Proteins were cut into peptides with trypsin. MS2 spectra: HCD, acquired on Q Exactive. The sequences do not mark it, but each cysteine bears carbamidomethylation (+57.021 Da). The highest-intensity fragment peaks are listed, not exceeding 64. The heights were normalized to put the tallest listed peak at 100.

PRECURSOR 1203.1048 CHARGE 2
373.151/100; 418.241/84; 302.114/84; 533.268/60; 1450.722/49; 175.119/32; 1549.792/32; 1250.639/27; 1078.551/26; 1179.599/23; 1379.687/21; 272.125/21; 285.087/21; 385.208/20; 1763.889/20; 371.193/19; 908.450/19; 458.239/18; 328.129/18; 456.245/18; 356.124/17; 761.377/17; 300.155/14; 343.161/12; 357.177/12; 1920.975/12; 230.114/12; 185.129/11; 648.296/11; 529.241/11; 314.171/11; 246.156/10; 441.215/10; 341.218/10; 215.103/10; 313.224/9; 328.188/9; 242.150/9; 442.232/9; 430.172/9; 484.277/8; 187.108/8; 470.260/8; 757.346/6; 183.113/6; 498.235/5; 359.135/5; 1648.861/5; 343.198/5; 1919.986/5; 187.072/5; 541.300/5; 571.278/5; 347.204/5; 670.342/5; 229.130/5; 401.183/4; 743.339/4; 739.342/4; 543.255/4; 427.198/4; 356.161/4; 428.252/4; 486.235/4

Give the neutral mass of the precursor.
2404.195 Da, found by subtracting 1.00728 from the m/z and multiplying the difference by 2.

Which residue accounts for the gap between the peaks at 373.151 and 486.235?
The interval measures 113.084 and matches leucine or isoleucine (L/I), residue mass 113.084.

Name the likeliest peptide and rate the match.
{"WDAIGVDVVAEATGLFLDDATAR": "very strong"}

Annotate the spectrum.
{"b3": 373.151, "y4": 418.241, "b2": 302.114, "y5": 533.268, "y14": 1450.722, "y1": 175.119, "y15": 1549.792, "y12": 1250.639, "y10": 1078.551, "y11": 1179.599, "y13": 1379.687, "GVD internal": 272.125, "IGVD internal": 385.208, "y17": 1763.889, "GVDV internal": 371.193, "y8": 908.450, "a4": 458.239, "y7": 761.377, "DAI internal": 300.155, "DAIG internal": 357.177, "ATG internal": 230.114, "AI internal": 185.129, "y6": 648.296, "VDV internal": 314.171, "y2": 246.156, "AIGV internal": 341.218, "VD internal": 215.103, "AIG internal": 242.150, "VD-CO internal": 187.108, "b7": 757.346, "y16": 1648.861, "ATGL internal": 343.198, "y19": 1919.986, "DA internal": 187.072, "y3": 347.204, "y2-NH3": 229.130, "b7-H2O": 739.342, "b5": 543.255, "b4": 486.235}